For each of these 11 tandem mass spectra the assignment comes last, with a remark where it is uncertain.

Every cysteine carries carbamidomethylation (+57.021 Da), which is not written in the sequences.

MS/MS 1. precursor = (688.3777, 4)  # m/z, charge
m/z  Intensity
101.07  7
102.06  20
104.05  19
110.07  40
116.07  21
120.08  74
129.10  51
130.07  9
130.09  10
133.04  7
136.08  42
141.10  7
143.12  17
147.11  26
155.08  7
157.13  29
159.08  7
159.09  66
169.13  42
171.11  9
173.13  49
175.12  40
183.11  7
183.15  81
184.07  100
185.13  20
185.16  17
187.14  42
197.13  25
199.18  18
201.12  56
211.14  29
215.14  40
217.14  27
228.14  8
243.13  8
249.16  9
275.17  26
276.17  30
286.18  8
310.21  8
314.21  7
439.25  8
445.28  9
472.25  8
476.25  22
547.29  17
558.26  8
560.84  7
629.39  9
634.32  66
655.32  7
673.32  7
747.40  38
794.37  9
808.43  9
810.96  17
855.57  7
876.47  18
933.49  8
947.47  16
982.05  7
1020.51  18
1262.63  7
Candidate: LM[Oxidation]ETSPIPIMGICLGHQLLALAVGAK selected as M+1
Assignment confidence: moderate
Alternatives: LMETSPIPIM[Oxidation]GICLGHQLLALAVGAK selected as M+1 - very weak
Protein's organism: Neurospora crassa
Precursor neutral mass: 2749.482 Da (M+1 peak)
Peak labels under the best match:
* 101.07 = imm. Q
* 102.06 = imm. E
* 104.05 = imm. M
* 110.07 = imm. H
* 129.10 = y1-H2O
* 130.09 = y1-NH3
* 133.04 = imm. C(cam)
* 147.11 = y1
* 197.13 = b2-CH4SO
* 201.12 = y2-NH3
* 275.17 = y3
* 445.28 = y5
* 560.84 = y11^2
* 629.39 = y7
* 810.96 = y16^2
* 855.57 = y9
* 876.47 = y17^2

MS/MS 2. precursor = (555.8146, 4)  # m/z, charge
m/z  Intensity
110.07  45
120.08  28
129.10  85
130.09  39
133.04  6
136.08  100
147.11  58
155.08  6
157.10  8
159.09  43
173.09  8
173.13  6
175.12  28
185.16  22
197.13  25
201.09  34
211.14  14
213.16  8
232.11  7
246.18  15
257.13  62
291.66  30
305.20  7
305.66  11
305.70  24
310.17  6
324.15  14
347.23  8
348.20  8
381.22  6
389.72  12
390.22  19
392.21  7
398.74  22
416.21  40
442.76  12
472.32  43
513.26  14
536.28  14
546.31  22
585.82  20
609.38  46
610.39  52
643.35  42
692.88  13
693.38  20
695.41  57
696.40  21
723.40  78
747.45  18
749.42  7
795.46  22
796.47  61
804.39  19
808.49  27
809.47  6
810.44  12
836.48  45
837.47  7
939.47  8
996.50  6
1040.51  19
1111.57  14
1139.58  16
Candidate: no peptide assigned
Precursor neutral mass: 2219.229 Da

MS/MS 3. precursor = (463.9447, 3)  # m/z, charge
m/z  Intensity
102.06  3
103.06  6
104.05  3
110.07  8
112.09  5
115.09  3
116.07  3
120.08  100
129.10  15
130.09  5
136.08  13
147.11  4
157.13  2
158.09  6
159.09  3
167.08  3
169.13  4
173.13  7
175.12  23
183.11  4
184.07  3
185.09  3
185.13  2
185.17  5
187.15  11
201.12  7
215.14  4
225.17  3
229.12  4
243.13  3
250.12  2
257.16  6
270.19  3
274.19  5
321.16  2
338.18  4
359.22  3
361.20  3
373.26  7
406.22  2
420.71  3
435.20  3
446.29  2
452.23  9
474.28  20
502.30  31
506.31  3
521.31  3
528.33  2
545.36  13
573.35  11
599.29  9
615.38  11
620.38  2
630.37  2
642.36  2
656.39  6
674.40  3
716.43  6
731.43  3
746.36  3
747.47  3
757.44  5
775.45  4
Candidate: unassigned
Precursor neutral mass: 1388.812 Da

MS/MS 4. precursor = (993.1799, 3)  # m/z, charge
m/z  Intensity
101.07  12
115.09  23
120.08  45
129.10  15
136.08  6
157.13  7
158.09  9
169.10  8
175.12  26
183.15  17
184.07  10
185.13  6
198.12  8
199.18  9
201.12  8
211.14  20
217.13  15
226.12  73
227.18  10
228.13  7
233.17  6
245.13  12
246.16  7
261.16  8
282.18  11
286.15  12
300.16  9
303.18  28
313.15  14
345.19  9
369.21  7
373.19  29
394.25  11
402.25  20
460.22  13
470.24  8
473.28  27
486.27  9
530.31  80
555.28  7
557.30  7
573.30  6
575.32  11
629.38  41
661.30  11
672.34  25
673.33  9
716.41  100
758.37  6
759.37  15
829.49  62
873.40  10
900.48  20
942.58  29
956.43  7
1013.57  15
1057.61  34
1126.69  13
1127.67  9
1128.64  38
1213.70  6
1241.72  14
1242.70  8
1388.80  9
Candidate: GMPLASEM[Oxidation]LDTISPQFLADLLSVGAVGAR selected as M+2
Assignment confidence: strong
Formula: C130H215N33O42S2
Theoretical neutral mass: 2974.5144 Da
Explained intensity: 77%
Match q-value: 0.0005
Protein's organism: Neurospora crassa
Precursor neutral mass: 2976.518 Da (M+2 peak)
Peak labels:
* 101.07 = imm. Q
* 120.08 = imm. F
* 157.13 = int. LA-CO
* 158.09 = y1-NH3
* 175.12 = y1
* 183.15 = int. PL-CO
* 185.13 = int. LA
* 198.12 = int. PQ-CO
* 199.18 = int. LL-CO
* 201.12 = int. IS
* 211.14 = int. PL
* 226.12 = int. PQ
* 227.18 = int. LL
* 228.13 = int. VGA
* 233.17 = int. FL-CO
* 246.16 = y2
* 261.16 = int. FL
* 282.18 = int. PLA
* 286.15 = y3-NH3
* 300.16 = int. LAD
* 303.18 = y3
* 313.15 = int. SPQ
* 369.21 = int. PLAS
* 373.19 = int. PQF
* 402.25 = y4
* 460.22 = int. SPQF
* 470.24 = b5
* 473.28 = y5
* 486.27 = int. PQFL
* 530.31 = y6
* 629.38 = y7
* 672.34 = int. PQFLAD
* 716.41 = y8
* 829.49 = y9
* 942.58 = y10
* 1057.61 = y11
* 1128.64 = y12
* 1241.72 = y13
* 1388.80 = y14

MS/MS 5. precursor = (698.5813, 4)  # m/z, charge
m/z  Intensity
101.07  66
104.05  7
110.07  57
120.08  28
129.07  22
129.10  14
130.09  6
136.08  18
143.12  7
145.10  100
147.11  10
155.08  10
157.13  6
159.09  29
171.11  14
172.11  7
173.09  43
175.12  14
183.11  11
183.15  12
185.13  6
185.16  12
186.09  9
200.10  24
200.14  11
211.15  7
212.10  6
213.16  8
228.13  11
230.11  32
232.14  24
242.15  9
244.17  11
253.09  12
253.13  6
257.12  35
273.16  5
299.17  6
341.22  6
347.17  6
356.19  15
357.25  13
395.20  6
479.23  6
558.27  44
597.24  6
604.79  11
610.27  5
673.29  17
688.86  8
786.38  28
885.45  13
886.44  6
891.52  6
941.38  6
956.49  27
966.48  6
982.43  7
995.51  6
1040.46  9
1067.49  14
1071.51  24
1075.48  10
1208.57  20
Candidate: TAGAQVIANSGHDDMIHDAVLDYYGR selected as M+2
Assignment confidence: strong
Alternatives: TAGAQVIAN[Deamidated]SGHDDMIHDAVLDYYGR selected as M+1 - very weak
Formula: C119H181N35O41S
Theoretical neutral mass: 2788.2875 Da
Explained intensity: 75%
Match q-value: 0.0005
Protein's organism: Neurospora crassa
Precursor neutral mass: 2790.296 Da (M+2 peak)
Peak labels under the best match:
* 101.07 = imm. Q
* 104.05 = imm. M
* 110.07 = imm. H
* 129.07 = int. AG
* 136.08 = imm. Y
* 143.12 = int. AV-CO
* 145.10 = a2
* 155.08 = b2-H2O
* 157.13 = int. IA-CO
* 171.11 = int. AV
* 172.11 = int. AQ-CO
* 173.09 = b2
* 175.12 = y1
* 185.13 = int. IA
* 185.16 = int. VI-CO
* 186.09 = int. AN
* 200.10 = int. AQ
* 200.14 = int. QV-CO
* 212.10 = b3-H2O
* 213.16 = int. VI
* 228.13 = int. QV
* 230.11 = b3
* 232.14 = y2
* 253.09 = int. HD
* 257.12 = int. GAQ
* 299.17 = int. AQV
* 341.22 = int. QVI
* 356.19 = int. GAQV
* 395.20 = y3
* 558.27 = y4
* 604.79 = y10^2
* 673.29 = y5
* 786.38 = y6
* 885.45 = y7
* 956.49 = y8
* 982.43 = y17^2
* 1071.51 = y9
* 1208.57 = y10

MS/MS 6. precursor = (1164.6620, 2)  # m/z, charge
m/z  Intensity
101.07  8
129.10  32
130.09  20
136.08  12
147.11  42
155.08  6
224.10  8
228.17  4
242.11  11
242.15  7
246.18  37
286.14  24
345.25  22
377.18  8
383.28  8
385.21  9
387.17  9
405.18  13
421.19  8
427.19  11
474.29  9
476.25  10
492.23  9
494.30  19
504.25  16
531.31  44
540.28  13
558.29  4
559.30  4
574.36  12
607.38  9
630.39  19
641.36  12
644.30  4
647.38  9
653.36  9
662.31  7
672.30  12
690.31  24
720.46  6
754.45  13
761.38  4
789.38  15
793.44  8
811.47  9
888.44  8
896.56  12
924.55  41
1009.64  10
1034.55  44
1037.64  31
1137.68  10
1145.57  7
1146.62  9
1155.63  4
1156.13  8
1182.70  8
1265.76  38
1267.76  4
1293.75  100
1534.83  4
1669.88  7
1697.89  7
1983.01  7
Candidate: LLREELGLLQQPGSYVGEVVK selected as M+1
Assignment confidence: very strong
Formula: C105H175N27O32
Theoretical neutral mass: 2326.2896 Da
Explained intensity: 76%
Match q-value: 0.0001
Protein's organism: Neurospora crassa
Precursor neutral mass: 2327.309 Da (M+1 peak)
Peak labels:
* 101.07 = imm. Q
* 129.10 = y1-H2O
* 130.09 = y1-NH3
* 136.08 = imm. Y
* 147.11 = y1
* 155.08 = int. PG
* 224.10 = int. PGS-H2O
* 228.17 = y2-H2O
* 242.11 = int. PGS
* 242.15 = int. LQ
* 246.18 = y2
* 286.14 = int. VGE
* 345.25 = y3
* 383.28 = b3
* 385.21 = int. VGEV
* 405.18 = int. PGSY
* 474.29 = y4
* 494.30 = b4-H2O
* 504.25 = int. PGSYV
* 531.31 = y5
* 630.39 = y6
* 641.36 = b5
* 647.38 = b11^2
* 754.45 = b6
* 793.44 = y7
* 811.47 = b7
* 896.56 = a8
* 924.55 = b8
* 1009.64 = a9
* 1034.55 = y10
* 1037.64 = b9
* 1145.57 = y11-NH3
* 1155.63 = p-NH3^2
* 1156.13 = p-NH3^2 isotope
* 1265.76 = a11
* 1293.75 = b11
* 1534.83 = b14
* 1697.89 = b15

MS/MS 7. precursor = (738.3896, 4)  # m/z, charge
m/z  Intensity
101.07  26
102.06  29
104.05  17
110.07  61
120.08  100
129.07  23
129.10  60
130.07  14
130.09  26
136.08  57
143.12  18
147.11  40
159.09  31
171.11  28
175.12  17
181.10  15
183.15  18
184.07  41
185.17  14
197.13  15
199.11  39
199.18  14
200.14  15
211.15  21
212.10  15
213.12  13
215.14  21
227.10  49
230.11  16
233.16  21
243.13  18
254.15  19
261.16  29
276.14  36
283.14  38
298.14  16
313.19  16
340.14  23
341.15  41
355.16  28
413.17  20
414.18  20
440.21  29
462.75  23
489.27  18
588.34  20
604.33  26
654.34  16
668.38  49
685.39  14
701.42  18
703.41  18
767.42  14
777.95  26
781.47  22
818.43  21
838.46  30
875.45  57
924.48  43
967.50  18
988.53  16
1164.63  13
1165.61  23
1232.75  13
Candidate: ECGIIHTDLKPENVLIEIGDVEQTVK selected as M+1
Assignment confidence: weak
Precursor neutral mass: 2949.529 Da (M+1 peak)
Peak labels:
* 101.07 = imm. Q
* 102.06 = a1
* 110.07 = imm. H
* 129.10 = y1-H2O
* 130.09 = y1-NH3
* 147.11 = y1
* 604.33 = y5
* 685.39 = y6-H2O
* 703.41 = y6
* 818.43 = y7
* 875.45 = y8
* 988.53 = y9

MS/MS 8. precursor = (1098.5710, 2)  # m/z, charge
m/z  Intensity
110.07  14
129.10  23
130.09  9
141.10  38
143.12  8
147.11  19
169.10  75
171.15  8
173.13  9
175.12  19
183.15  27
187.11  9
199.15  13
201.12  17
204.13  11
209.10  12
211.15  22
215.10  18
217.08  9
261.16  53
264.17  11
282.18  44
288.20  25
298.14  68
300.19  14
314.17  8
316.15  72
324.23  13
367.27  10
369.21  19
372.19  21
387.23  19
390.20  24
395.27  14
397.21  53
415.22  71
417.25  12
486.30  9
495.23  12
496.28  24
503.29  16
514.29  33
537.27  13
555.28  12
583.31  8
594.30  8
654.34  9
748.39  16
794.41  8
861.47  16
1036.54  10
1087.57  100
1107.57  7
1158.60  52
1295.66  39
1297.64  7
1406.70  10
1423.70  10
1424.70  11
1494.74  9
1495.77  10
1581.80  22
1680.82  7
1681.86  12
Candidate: VDTVVVSAQHAPEITTEELR selected as M+2
Assignment confidence: very strong
Formula: C94H156N26O34
Theoretical neutral mass: 2193.1277 Da
Explained intensity: 68%
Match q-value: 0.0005
Protein's organism: Neurospora crassa
Precursor neutral mass: 2195.127 Da (M+2 peak)
Peak labels:
* 110.07 = imm. H
* 141.10 = int. AP-CO
* 169.10 = int. AP
* 171.15 = int. VV-CO
* 173.13 = int. TV-CO
* 175.12 = y1
* 187.11 = a2
* 199.15 = int. VV
* 201.12 = int. TV
* 209.10 = int. HA
* 215.10 = b2
* 217.08 = int. DT
* 282.18 = int. TVV-H2O
* 288.20 = y2
* 298.14 = b3-H2O
* 300.19 = int. TVV
* 316.15 = b3
* 387.23 = a4
* 397.21 = b4-H2O
* 415.22 = b4
* 417.25 = y3
* 486.30 = a5
* 496.28 = b5-H2O
* 514.29 = b5
* 748.39 = y6
* 861.47 = y7
* 1036.54 = b10
* 1087.57 = y9
* 1107.57 = b11
* 1158.60 = y10
* 1295.66 = y11
* 1406.70 = y12-NH3
* 1581.80 = y14

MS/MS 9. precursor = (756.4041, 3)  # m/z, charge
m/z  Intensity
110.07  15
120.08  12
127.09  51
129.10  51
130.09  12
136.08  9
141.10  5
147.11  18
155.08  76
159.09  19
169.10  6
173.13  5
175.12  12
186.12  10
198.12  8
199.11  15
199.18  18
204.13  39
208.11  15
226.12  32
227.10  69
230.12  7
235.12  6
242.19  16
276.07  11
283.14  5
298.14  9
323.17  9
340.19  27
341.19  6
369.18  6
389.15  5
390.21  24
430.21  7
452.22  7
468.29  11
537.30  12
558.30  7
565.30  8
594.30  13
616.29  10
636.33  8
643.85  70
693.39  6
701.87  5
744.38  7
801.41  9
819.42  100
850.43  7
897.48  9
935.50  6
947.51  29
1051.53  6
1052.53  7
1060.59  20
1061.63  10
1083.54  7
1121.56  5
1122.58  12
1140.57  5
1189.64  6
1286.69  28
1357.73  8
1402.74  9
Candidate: KKDFVILGGGQAAMDVTTTSAR selected as M+1
Assignment confidence: weak
Alternatives: KKDFVILGGGQ[Deamidated]AAMDVTTTSAR - very weak
Precursor neutral mass: 2266.190 Da (M+1 peak)
Peak labels under the best match:
* 120.08 = imm. F
* 129.10 = b2^2
* 175.12 = y1
* 636.33 = y6
* 850.43 = y8

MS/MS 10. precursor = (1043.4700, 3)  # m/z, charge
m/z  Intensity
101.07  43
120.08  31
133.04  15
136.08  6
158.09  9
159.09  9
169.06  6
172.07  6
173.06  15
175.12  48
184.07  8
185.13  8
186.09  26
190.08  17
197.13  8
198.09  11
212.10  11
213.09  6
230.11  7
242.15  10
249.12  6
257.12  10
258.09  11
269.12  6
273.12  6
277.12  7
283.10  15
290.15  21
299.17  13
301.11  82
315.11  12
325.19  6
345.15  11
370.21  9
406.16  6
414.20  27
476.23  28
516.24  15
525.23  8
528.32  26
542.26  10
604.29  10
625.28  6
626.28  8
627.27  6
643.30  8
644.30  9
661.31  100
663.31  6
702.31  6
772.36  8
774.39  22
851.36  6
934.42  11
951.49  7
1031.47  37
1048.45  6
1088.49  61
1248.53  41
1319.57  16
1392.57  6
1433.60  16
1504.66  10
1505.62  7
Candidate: DGQLQTFEEFGGTVLANACGPCIGQWDR selected as M+2
Assignment confidence: strong
Formula: C134H200N38O45S2
Theoretical neutral mass: 3125.3971 Da
Explained intensity: 83%
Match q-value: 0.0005
Protein's organism: Neurospora crassa
Precursor neutral mass: 3127.388 Da (M+2 peak)
Peak labels:
* 101.07 = imm. Q
* 120.08 = imm. F
* 133.04 = imm. C(cam)
* 158.09 = y1-NH3
* 159.09 = imm. W
* 173.06 = b2
* 175.12 = y1
* 185.13 = int. LA
* 186.09 = int. GQ
* 212.10 = int. QT-H2O
* 230.11 = int. QT
* 242.15 = int. QL
* 249.12 = int. TF
* 257.12 = int. ANA
* 258.09 = int. PC
* 273.12 = a3
* 277.12 = int. FE
* 283.10 = b3-H2O
* 290.15 = y2
* 299.17 = int. GQL
* 301.11 = b3
* 315.11 = int. CGP
* 370.21 = int. QLQ
* 406.16 = int. FEE
* 414.20 = b4
* 476.23 = y3
* 516.24 = y8^2
* 525.23 = b5-NH3
* 542.26 = b5
* 604.29 = y4
* 626.28 = b6-NH3
* 643.30 = b6
* 661.31 = y5
* 772.36 = b7-H2O
* 774.39 = y6
* 934.42 = y7
* 1031.47 = y8
* 1048.45 = b9
* 1088.49 = y9
* 1248.53 = y10
* 1319.57 = y11
* 1433.60 = y12
* 1504.66 = y13

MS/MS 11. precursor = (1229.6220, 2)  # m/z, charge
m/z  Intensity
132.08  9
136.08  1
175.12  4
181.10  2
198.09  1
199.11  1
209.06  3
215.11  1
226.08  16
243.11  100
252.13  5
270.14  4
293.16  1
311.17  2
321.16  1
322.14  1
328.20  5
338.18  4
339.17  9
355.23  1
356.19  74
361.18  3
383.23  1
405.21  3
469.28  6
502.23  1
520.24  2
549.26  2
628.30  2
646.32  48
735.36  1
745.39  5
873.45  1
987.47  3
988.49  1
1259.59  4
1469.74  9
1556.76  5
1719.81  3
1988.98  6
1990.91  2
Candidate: NQIIPTAYSPLGSQNQVPSTGER selected as M+1
Assignment confidence: very strong
Formula: C105H169N31O37
Theoretical neutral mass: 2456.2296 Da
Explained intensity: 93%
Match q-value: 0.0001
Protein's organism: Neurospora crassa
Precursor neutral mass: 2457.229 Da (M+1 peak)
Peak labels:
* 136.08 = imm. Y
* 175.12 = y1
* 181.10 = int. PT-H2O
* 199.11 = int. PT
* 215.11 = a2
* 226.08 = b2-NH3
* 243.11 = b2
* 252.13 = int. PTA-H2O
* 270.14 = int. PTA
* 322.14 = int. AYS
* 328.20 = a3
* 338.18 = b3-H2O
* 339.17 = b3-NH3
* 355.23 = int. QII
* 356.19 = b3
* 361.18 = y3
* 383.23 = int. IPTA
* 469.28 = b4
* 520.24 = int. PTAYS
* 549.26 = y5
* 628.30 = y6-H2O
* 646.32 = y6
* 735.36 = y14^2
* 745.39 = y7
* 873.45 = y8
* 987.47 = y9
* 988.49 = b9
* 1259.59 = y12
* 1469.74 = y14
* 1556.76 = y15
* 1719.81 = y16
* 1988.98 = y19

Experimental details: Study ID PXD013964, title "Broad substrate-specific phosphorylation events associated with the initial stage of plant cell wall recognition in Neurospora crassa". Organism(s): Neurospora crassa. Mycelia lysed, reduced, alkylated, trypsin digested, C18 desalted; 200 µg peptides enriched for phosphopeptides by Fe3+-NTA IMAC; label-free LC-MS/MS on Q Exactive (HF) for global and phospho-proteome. The proteins had been digested by trypsin.